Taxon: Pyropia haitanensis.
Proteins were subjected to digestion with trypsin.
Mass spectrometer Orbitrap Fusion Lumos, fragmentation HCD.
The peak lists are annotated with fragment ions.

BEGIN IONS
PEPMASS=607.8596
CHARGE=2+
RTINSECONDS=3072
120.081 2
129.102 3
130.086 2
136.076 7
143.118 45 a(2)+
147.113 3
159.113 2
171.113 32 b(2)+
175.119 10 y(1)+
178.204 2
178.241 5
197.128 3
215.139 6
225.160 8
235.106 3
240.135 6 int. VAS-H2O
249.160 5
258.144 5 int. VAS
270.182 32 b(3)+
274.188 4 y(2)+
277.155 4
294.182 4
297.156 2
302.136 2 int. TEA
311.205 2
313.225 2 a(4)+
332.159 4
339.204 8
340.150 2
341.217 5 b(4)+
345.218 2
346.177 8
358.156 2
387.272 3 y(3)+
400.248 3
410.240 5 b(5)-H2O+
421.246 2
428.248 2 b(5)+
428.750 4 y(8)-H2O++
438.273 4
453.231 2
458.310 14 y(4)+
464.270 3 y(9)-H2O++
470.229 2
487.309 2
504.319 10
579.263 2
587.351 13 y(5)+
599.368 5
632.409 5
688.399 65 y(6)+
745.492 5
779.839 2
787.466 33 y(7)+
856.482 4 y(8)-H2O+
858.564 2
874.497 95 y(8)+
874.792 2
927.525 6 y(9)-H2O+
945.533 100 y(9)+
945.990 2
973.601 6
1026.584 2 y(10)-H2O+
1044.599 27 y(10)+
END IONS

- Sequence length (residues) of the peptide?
  Residue count: 12.

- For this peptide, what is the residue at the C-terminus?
  Arginine (R)

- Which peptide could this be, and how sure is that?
  1. GIVASVTEALVR (confident, 99%)
Likely co-fragmented peptide: ELDLLKPIFK, charge 2, m/z 608.37; its peaks: y(1)+ 147.113, y(2)+ 294.182, y(4)+ 504.319, y(5)+ 632.409, y(6)+ 745.492, y(8)+ 973.601